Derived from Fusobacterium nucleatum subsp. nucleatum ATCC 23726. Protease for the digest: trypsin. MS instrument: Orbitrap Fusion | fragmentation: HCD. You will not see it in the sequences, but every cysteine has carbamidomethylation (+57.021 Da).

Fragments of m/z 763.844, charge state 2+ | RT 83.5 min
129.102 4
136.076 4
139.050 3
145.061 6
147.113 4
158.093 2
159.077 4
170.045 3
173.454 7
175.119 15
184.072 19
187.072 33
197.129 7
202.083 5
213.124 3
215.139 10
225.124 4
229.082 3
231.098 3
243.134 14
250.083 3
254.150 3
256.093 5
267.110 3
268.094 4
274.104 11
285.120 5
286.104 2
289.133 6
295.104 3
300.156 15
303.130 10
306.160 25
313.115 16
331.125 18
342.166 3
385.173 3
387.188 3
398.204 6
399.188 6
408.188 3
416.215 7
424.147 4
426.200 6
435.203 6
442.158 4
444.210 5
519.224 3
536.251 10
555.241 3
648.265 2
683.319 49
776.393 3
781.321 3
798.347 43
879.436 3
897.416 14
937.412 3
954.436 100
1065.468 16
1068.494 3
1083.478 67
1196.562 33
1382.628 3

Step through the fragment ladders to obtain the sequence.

Neutral mass 1525.673 Da (precursor m/z 763.844, 2+).

y series read C-terminus first; origin at water plus a proton (19.018):
y1 175.119: +156.101 = R
y2 306.160: +131.041 = M
y3 435.203: +129.043 = E
y4 536.251: +101.048 = T
y5 683.319: +147.068 = F
y6 798.347: +115.028 = D
y7 897.416: +99.069 = V
y8 954.436: +57.020 = G
y9 1083.478: +129.042 = E
y10 1196.562: +113.084 = L/I
y(n) 1382.628: +186.066 = tentatively W, or A + D, or E + G, order unknown
Whole peptide (MH+) minus the last y ion: 144.05 = tentatively G + S, order unknown

Start at 1.007 (a proton) and follow the b series from the N-terminus:
b2 145.061: +144.054 = tentatively G + S, order unknown
b3 202.083: +57.022 = G
b4 331.125: +129.042 = E
b5 444.210: +113.085 = L/I

These singly charged ions give only part of the sequence: (144.054 Da)GELEGVDFTEMR. I and L are not distinguished.

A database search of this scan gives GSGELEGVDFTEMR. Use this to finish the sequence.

Gap 144.054 -> GS (144.053)
Whole peptide: calculated 1525.672 Da, measured 1525.673.

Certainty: 0.99
Identified fragments: 954.436 -> y8, 1083.478 -> y9, 683.319 -> y5, 798.347 -> y6, 187.072 -> int. GE, 1196.562 -> y10, 306.160 -> y2, 184.072 -> b3-H2O, 331.125 -> b4, 313.115 -> b4-H2O, 1065.468 -> y9-H2O, 175.119 -> y1, 300.156 -> int. GEL, 897.416 -> y7, 243.134 -> int. EL, 274.104 -> int. SGE, 303.130 -> a4, 536.251 -> y4, 215.139 -> int. EL-CO, 416.215 -> a5, 145.061 -> b2, 426.200 -> b5-H2O, 289.133 -> y2-NH3, 435.203 -> y3, 256.093 -> int. SGE-H2O, 202.083 -> b3, 444.210 -> b5, 159.077 -> int. GE-CO, 225.124 -> int. EL-H2O, 231.098 -> int. TE, 781.321 -> y6-NH3, 555.241 -> b6-H2O, 937.412 -> y8-NH3, 1382.628 -> y12, 519.224 -> y4-NH3, 387.188 -> int. SGEL, 158.093 -> y1-NH3